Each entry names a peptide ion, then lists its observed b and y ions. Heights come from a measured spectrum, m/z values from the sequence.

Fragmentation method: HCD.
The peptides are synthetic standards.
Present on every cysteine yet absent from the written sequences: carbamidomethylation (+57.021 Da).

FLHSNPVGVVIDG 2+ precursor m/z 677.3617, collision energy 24
191.0663 21 y2
304.1503 38 y3
348.6768 2 b6²⁺
398.2110 3 b7²⁺
398.2187 3 b3
403.2187 21 y4
426.7218 12 b8²⁺
476.2560 65 b9²⁺
485.2507 4 b4
525.7902 66 b10²⁺
559.3086 5 y6
582.3322 8 b11²⁺
599.2936 10 b5
639.8457 11 b12²⁺
755.4298 4 y8
795.4148 16 b7
852.4363 24 b8
951.5047 100 b9
1050.5731 87 b10
1163.6571 7 b11

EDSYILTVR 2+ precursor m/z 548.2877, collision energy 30
175.1190 16 y1
245.0768 9 b2
274.1874 8 y2
332.1089 6 b3
375.2350 36 y3
488.3191 100 y4
495.1722 2 b4
601.4032 67 y5
764.4665 19 y6
966.5255 6 y8

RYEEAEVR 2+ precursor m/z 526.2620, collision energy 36
175.1190 70 y1
274.1874 54 y2
289.6321 1 b4²⁺
320.1717 3 b2
389.6719 1 b6²⁺
403.2299 2 y3
449.2143 10 b3
474.2671 18 y4
578.2569 22 b4
603.3097 15 y5
649.2940 23 b5
732.3522 21 y6
778.3366 100 b6
877.4050 16 b7
895.4156 37 y7

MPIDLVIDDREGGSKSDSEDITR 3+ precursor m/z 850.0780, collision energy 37
175.1190 44 y1
276.1666 8 y2
342.1846 30 b3
389.2507 61 y3
457.2115 34 b4
504.2776 17 y4
570.2956 7 b5
633.3203 4 y5
720.3522 60 y6
768.8661 58 y14²⁺
826.3795 100 y15²⁺
835.3792 12 y7
883.8930 21 y16²⁺
922.4113 24 y8
940.4351 63 y17²⁺
958.4569 6 b18²⁺
989.9692 49 y18²⁺
1046.5112 60 y19²⁺
1050.5062 5 y9
1104.0248 86 y20²⁺
1137.5382 3 y10
1160.5668 42 y21²⁺
1194.5597 5 y11
1209.0931 17 y22²⁺
1251.5812 9 y12
1380.6238 8 y13

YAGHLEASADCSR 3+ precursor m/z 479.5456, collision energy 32
175.1190 14 y1
211.5945 3 y3²⁺
215.0977 1 b4²⁺
235.1077 11 b2
262.1510 17 y2
269.1079 4 y4²⁺
271.6397 2 b5²⁺
292.1292 1 b3
304.6265 5 y5²⁺
336.1610 10 b6²⁺
348.1425 3 y6²⁺
371.6796 3 b7²⁺
415.1956 2 b8²⁺
422.1816 79 y3
429.1881 19 b4
537.2086 100 y4
542.2722 30 b5
573.2538 15 y10²⁺
601.7646 12 y11²⁺
608.2457 60 y5
637.2831 23 y12²⁺
671.3148 18 b6
695.2777 47 y6
742.3519 14 b7
766.3148 37 y7
829.3839 7 b8
895.3574 32 y8
900.4210 1 b9
1008.4415 24 y9
1015.4479 1 b10